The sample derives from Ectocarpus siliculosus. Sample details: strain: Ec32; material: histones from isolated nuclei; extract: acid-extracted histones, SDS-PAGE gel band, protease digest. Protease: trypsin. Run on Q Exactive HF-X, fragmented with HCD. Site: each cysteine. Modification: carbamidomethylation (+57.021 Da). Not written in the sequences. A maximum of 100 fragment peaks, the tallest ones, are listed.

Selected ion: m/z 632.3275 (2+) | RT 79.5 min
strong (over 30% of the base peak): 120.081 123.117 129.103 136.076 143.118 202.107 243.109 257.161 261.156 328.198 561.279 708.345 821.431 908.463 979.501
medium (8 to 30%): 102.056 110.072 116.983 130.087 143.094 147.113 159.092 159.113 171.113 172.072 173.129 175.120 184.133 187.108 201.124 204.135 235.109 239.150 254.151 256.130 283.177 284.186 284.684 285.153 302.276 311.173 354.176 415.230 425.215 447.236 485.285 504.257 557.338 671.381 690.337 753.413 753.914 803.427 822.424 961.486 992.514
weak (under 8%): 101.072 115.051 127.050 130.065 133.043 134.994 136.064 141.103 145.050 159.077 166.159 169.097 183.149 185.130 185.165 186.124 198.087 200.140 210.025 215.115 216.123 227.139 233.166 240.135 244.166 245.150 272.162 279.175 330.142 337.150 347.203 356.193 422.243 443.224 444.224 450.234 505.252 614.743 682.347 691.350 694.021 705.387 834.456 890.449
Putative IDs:
* GGGIASLFGGWGGK (confident)
Mods: none
Intensity explained: 52%
Backbone bonds with an ion: 12 of 13
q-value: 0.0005
Neutral mass: 1262.640 Da
Residues the ladder does not order: none
Identified fragments: 115.05: b2+, 120.08: imm. F, 129.10: y1-H2O+, 130.09: y1-NH3+, 147.11: y1+, 159.09: imm. W, 172.07: b3+, 186.12: y2-H2O+, 187.11: y2-NH3+, 204.14: y2+, 254.15: internal IAS-H2O, 257.16: a4+, 261.16: y3+, 272.16: internal IAS, 285.15: b4+, 328.20: a5+, 356.19: b5+, 415.23: a6+, 425.22: b6-H2O+, 443.22: b6+, 447.24: y4+, 504.26: y5+, 561.28: y6+, 708.35: y7+, 821.43: y8+, 890.45: y9-H2O+, 908.46: y9+, 961.49: y10-H2O+, 979.50: y10+